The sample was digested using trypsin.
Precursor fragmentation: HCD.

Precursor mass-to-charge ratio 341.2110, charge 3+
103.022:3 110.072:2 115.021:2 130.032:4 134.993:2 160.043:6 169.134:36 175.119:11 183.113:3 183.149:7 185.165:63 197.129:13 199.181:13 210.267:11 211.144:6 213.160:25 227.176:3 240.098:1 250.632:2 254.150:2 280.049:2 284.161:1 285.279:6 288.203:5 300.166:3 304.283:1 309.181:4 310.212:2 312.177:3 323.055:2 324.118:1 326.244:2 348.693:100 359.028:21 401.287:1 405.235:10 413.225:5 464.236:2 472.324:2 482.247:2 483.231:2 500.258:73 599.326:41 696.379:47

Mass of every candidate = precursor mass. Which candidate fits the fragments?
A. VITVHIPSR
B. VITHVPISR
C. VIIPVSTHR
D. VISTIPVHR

C, i.e. VIIPVSTHR. The matched b and y ions number 3 for A, 3 for B, 12 for C and 4 for D.

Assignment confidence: 0.99
Fragment ions: Imm-H = 110.072, internal PV-CO = 169.134, y(1) = 175.119, internal IP-CO = 183.149, a(2) = 185.165, internal PV = 197.129, internal II-CO = 199.181, internal IP = 211.144, b(2) = 213.160, internal II = 227.176, y(4)^2+ = 250.632, internal PVS = 284.161, y(5)^2+ = 300.166, internal IPV = 310.212, y(2) = 312.177, b(3) = 326.244, y(6)^2+ = 348.693, y(7)^2+ = 405.235, y(3) = 413.225, y(4)-H2O = 482.247, y(4)-NH3 = 483.231, y(4) = 500.258, y(5) = 599.326, y(6) = 696.379